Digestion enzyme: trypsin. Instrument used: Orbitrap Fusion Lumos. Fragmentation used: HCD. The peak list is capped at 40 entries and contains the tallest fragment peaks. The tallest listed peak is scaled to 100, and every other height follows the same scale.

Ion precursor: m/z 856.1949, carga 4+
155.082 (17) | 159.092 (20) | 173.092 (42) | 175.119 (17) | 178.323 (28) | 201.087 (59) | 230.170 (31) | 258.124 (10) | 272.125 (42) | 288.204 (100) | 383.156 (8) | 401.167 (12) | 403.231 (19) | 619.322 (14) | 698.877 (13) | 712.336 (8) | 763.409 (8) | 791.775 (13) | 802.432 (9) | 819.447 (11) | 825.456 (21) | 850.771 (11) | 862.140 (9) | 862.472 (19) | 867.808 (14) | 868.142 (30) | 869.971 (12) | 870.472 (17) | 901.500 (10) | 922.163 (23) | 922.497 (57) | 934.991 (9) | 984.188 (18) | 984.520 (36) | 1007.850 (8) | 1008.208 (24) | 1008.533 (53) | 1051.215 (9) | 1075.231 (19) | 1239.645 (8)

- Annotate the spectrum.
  [(175.119, "y1"), (288.204, "y2"), (403.231, "y3"), (712.336, "y6"), (698.877, "y11++"), (819.447, "y13++"), (869.971, "y14++"), (867.808, "y19+++"), (922.163, "y20+++"), (984.188, "y21+++"), (201.087, "b2"), (272.125, "b3"), (401.167, "b4"), (383.156, "b4-H2O"), (173.092, "a2"), (258.124, "internal-AW"), (159.092, "imm(W)"), (230.170, "tag ion"), (868.142, "y19+++ isotope"), (870.472, "y14++ isotope"), (922.497, "y20+++ isotope"), (984.520, "y21+++ isotope")]

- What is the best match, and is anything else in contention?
  AEAEAWYQTK[TMT6plex]FETLQAQAGK[TMT6plex]HGDDLR (prob. 99%)

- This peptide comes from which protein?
  Keratin, type II cytoskeletal 7 (KRT7, P08729), residues 277 to 302.